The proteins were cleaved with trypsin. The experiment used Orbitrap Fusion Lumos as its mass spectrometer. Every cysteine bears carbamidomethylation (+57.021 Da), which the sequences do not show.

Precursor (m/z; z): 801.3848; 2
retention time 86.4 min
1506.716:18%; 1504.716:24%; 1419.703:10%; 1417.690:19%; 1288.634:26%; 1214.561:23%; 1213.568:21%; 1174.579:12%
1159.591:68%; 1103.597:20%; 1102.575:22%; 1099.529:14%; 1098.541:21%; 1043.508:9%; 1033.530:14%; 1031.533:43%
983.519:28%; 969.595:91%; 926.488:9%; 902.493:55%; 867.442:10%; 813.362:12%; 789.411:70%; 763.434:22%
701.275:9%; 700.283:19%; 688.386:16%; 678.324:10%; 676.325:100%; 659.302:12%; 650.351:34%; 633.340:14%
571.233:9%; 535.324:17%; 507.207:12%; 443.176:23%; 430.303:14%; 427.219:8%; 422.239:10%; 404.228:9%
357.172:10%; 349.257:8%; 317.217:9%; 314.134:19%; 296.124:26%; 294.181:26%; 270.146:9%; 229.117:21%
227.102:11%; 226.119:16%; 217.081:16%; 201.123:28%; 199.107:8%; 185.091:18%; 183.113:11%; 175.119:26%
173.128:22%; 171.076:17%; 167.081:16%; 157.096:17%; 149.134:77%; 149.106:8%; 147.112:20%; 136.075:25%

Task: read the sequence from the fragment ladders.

Precursor neutral mass is 1600.755 Da (m/z 801.3848, charge state 2+).

Here is the y series, read from the C-terminus and starting from water plus a proton (19.018):
y1 147.112: +128.094 = K
y2 294.181: +147.069 = F
y3 422.239: +128.058 = Q
y4 535.324: +113.085 = L/I
y5 650.351: +115.027 = D
y6 763.434: +113.083 = L/I
y7 926.488: +163.054 = Y
y8 983.519: +57.031 = G
y9 1098.541: +115.022 = D
y10 1213.568: +115.027 = D
The last y ion falls 388.19 short of MH+, which corresponds to unidentified residues

Sequence with mass gaps: {388.19}DDGYLDLQFK. L = Leu or Ile.

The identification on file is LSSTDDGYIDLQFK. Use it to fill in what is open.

Gap 388.19 -> LSST (388.196)
Whole peptide: calculated 1600.762 Da, measured 1600.755.

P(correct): 99%
Peak assignments:
136.075 Y immonium
147.112 y1
173.128 a2
183.113 b2-18
201.123 b2
270.146 b3-18
294.181 y2
404.228 y3-18
422.239 y3
535.324 y4
650.351 y5
763.434 y6
926.488 y7
983.519 y8
1098.541 y9
1213.568 y10
1214.561 y10 isotope
Likely co-fragmented peptide: PSEEGAEILPAMAMR [z=2] - y1 175.119, b2 185.091, b3 314.134, b4 443.176, b6 571.233, y6 676.325, y7 789.411, b8 813.362, y8 902.493, y9 1031.533, y10 1102.575, y11 1159.591, y12 1288.634, y14 1504.716